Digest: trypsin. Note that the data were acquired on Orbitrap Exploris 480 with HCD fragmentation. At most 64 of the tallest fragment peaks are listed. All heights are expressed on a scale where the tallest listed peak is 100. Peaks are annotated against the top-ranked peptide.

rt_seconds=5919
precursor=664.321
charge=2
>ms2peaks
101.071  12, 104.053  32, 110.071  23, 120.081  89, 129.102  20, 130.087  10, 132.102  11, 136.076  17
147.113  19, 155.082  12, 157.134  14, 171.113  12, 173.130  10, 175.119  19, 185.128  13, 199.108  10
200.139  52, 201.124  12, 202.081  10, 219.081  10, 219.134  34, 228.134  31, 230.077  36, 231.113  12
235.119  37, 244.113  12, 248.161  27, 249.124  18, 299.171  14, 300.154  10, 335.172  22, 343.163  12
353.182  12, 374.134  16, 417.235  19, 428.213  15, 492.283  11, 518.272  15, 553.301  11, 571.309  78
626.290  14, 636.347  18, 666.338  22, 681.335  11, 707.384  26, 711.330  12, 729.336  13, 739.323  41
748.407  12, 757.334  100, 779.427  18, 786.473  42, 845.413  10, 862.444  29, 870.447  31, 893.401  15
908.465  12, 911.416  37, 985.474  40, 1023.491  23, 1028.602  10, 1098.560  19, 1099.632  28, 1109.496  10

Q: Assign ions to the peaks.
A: 132.102 y1 +L; 219.134 y2 +S; 417.235 y4 +PT; 571.309 y6 +PG; 235.119 b2 +HP; 626.290 b5 +YDL; 757.334 b6 +M; 911.416 b8 +PG; 1109.496 b10 +PT; 201.124 y2-H2O; 553.301 y6-H2O; 739.323 b6-H2O; 893.401 b8-H2O; 729.336 a6; 343.163 int(GPTS); 353.182 int(PGPT); 104.053 imm(M); 110.071 imm(H); 136.076 imm(Y)

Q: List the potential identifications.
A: HPYDLMPGPTSL - secure
Apparently also in the isolation window: NIAEIPSALIGTK [z=2] - 147.113 y1; 228.134 b2; 248.161 y2; 299.171 b3; 428.213 b4; 786.473 y8; 1028.602 y10; 1099.632 y11